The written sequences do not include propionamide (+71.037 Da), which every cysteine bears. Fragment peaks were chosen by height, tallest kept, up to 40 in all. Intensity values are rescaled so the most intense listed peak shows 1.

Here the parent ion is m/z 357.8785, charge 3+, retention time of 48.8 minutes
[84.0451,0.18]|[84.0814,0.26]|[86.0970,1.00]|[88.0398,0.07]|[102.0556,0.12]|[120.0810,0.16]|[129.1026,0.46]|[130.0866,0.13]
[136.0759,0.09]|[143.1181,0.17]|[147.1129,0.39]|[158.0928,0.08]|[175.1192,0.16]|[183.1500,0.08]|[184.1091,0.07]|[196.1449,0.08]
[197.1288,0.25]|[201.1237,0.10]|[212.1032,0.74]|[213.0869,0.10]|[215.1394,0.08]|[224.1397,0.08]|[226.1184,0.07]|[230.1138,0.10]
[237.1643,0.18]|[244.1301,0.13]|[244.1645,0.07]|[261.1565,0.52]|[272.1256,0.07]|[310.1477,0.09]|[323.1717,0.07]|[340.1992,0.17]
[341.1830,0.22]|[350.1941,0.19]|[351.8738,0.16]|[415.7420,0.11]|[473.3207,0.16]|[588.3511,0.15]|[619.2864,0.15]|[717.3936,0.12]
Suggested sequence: QLLEDGIRK
Match probability: 0.99
Close rivals: nothing close
PTMs: none
Elemental formula: C46H82N14O15
Theoretical neutral mass: 1070.6084 Da
Precursor error: +4.9 ppm
Intensity explained: 50%
Bond coverage: 5 of 8
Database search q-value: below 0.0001
From protein: WASH complex subunit 5 (WASHC5, Q12768)
Protein positions: 704-712
Species: Homo sapiens
Order not shown by the fragments: Q1-L2, G6-R8
Identified fragments: y1 (147.1129); y4 (473.3207); y4 2+ (237.1643); y5 (588.3511); y6 (717.3936); y7 2+ (415.7420); y1-H2O (129.1026); y1-NH3 (130.0866); y6-H2O 2+ (350.1941); b2-H2O (224.1397); precursor-H2O 3+ (351.8738); imm. E-H2O (84.0451); imm. K-NH3 (84.0814); imm. L/I (86.0970); imm. D (88.0398); imm. E (102.0556)

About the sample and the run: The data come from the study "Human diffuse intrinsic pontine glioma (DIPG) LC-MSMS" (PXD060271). Source species: Homo sapiens. Proteolytic enzyme: trypsin. Measured on Q Exactive HF (HCD).